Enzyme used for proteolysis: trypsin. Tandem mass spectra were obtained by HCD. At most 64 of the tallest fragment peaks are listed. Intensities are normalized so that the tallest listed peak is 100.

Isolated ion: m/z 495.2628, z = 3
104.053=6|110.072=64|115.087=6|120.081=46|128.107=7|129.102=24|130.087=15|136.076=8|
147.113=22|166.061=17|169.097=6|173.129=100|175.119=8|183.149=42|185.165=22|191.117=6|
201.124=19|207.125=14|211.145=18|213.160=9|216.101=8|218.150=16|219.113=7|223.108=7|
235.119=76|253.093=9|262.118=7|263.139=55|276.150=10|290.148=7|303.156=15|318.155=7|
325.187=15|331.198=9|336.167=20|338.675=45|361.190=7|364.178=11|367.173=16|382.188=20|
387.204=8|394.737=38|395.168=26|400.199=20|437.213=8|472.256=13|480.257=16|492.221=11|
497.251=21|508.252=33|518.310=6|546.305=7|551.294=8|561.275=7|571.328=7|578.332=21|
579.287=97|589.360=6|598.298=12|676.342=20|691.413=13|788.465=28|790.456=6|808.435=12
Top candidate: AADHIAPPITPHPF
Est. probability: 99%
Mods: none
Molecular formula: C70H102N18O18
Calculated monoisotopic mass: 1482.7619 Da
Intensity explained: 46%
Cleavages seen: 9 of 13
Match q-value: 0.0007
Cleavage: one end was not made by the enzyme
Order not fixed by the main ion series: A1-H4, P13-F14
Fragment assignments:
mz,ion
263.139,y2
400.199,y3
497.251,y4
598.298,y5
808.435,y7
395.168,b4
508.252,b5
579.287,b6
290.148,b6++
676.342,b7
338.675,b7++
387.204,b8++
382.188,y3-H2O
561.275,b6-H2O
115.087,a2
367.173,a4
480.257,a5
551.294,a6
318.155,internal TPH-H2O
336.167,internal TPH
437.213,internal ADHI
546.305,internal PITPH
110.072,imm. H
120.081,imm. F